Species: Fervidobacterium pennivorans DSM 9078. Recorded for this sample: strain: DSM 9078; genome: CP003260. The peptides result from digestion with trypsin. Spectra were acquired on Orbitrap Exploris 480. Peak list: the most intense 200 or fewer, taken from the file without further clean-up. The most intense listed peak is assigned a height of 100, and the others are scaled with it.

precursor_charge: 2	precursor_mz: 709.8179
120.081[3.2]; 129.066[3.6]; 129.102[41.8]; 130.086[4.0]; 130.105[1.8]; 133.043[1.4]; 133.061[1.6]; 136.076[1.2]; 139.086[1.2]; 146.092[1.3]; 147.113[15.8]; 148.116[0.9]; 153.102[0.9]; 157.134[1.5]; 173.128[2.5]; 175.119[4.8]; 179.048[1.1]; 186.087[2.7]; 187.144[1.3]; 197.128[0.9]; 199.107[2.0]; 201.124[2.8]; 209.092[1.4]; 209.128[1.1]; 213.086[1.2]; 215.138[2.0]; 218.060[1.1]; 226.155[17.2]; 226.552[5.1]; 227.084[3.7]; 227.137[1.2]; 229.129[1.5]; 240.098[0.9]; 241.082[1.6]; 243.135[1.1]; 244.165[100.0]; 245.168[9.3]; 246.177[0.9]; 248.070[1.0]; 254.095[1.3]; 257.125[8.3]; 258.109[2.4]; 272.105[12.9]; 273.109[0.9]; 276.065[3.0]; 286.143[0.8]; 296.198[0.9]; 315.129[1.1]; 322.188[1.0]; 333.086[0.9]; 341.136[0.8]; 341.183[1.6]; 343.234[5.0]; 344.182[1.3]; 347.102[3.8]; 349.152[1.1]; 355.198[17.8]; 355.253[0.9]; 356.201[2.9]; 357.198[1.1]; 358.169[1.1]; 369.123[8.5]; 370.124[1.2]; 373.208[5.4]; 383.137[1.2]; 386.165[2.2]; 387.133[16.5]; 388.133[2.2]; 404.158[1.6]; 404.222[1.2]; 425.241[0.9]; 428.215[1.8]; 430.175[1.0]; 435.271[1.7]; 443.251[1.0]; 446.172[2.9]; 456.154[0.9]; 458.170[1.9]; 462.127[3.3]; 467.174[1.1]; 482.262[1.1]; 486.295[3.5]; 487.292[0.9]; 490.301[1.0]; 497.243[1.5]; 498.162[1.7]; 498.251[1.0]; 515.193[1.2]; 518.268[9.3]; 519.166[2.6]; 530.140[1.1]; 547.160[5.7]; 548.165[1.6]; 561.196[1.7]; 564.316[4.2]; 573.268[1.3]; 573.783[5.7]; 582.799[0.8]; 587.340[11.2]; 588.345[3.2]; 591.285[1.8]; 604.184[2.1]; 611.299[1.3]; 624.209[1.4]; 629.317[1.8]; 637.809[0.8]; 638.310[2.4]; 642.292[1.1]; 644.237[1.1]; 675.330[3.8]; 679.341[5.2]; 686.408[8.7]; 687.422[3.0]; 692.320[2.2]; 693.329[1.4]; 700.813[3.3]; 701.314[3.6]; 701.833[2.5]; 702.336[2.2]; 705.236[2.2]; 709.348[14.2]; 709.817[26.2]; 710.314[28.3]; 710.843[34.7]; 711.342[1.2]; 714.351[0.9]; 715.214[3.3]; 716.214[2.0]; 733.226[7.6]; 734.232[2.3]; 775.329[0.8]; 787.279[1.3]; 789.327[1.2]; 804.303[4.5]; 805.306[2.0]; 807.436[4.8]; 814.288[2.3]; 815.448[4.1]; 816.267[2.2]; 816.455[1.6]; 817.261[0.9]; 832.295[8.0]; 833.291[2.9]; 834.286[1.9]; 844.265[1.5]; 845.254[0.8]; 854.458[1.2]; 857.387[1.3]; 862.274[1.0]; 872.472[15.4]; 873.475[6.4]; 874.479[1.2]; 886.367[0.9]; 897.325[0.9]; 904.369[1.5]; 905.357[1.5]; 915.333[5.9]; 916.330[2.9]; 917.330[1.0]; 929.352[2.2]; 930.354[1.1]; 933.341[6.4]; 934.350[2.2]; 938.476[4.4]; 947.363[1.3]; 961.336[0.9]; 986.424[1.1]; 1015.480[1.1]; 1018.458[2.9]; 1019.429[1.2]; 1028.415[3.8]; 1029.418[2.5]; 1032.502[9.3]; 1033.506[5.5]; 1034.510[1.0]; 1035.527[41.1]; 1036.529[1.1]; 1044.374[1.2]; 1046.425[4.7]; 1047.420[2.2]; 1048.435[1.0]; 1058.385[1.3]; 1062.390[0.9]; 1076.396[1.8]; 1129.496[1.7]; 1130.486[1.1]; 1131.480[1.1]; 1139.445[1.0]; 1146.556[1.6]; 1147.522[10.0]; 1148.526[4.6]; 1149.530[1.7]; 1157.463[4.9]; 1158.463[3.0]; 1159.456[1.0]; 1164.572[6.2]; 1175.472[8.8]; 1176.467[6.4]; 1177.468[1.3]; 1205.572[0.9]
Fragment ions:
- 147.11: y1
- 244.17: y2
- 373.21: y3
- 486.30: y4
- 587.34: y5
- 686.41: y6
- 815.45: y7
- 872.47: y8
- 1032.50: y9
- 1147.52: y10
- 638.31: y11++
- 272.11: b2
- 387.13: b3
- 547.16: b4
- 604.18: b5
- 733.23: b6
- 832.30: b7
- 933.34: b8
- 467.17: b8++
- 1046.43: b9
- 1175.47: b10
- 129.10: y1-H2O
- 130.09: y1-NH3
- 226.16: y2-H2O
- 227.14: y2-NH3
- 355.20: y3-H2O
- 854.46: y8-H2O
- 1015.48: y9-NH3
- 254.10: b2-H2O
- 369.12: b3-H2O
- 530.14: b4-NH3
- 715.21: b6-H2O
- 814.29: b7-H2O
- 915.33: b8-H2O
- 458.17: b8-H2O++
- 1028.42: b9-H2O
- 1157.46: b10-H2O
- 519.17: a4
- 705.24: a6
- 804.30: a7
- 700.81: precursor-H2O++
- 709.82: precursor++
- 173.13: internal VT-CO
- 187.14: internal TL-CO
- 197.13: internal TL-H2O
- 201.12: internal VT
- 215.14: internal TL
- 218.06: internal C(cam)G
- 243.14: internal LE
- 248.07: internal DC(cam)-CO
- 276.07: internal DC(cam)
- 333.09: internal DC(cam)G
- 344.18: internal TLE
- 347.10: internal C(cam)GE
- 404.16: internal KDC(cam)
- 443.25: internal EVTL
- 446.17: internal C(cam)GEV
- 462.13: internal DC(cam)GE
- 133.04: C(cam) immonium
- 130.11: y1-H2O isotope
- 148.12: y1 isotope
- 245.17: y2 isotope
- 273.11: b2 isotope
- 356.20: y3-H2O isotope
- 370.12: b3-H2O isotope
- 388.13: b3 isotope
- 548.17: b4 isotope
- 588.35: y5 isotope
- 701.31: precursor-H2O++ isotope
- 710.31: precursor++ isotope
- 716.21: b6-H2O isotope
- 734.23: b6 isotope
- 805.31: a7 isotope
- 816.46: y7 isotope
- 833.29: b7 isotope
- 873.48: y8 isotope
- 874.48: y8 2nd isotope
- 916.33: b8-H2O isotope
- 917.33: b8-H2O 2nd isotope
- 934.35: b8 isotope
- 1029.42: b9-H2O isotope
- 1033.51: y9 isotope
- 1034.51: y9 2nd isotope
- 1047.42: b9 isotope
- 1148.53: y10 isotope
- 1149.53: y10 2nd isotope
- 1158.46: b10-H2O isotope
- 1159.46: b10-H2O 2nd isotope
- 1176.47: b10 isotope
- 1177.47: b10 2nd isotope
Matches:
  C(pyrocam)KDC(cam)GEVTLEPK (confidence 90%)
Calculated mass: 1417.6218 Da
Precursor error: -0.4 ppm
Bonds covered: 11 of 11
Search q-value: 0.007
Organism: Fervidobacterium pennivorans
Precursor neutral mass: 1417.621 Da
Residues whose order the peaks leave open: none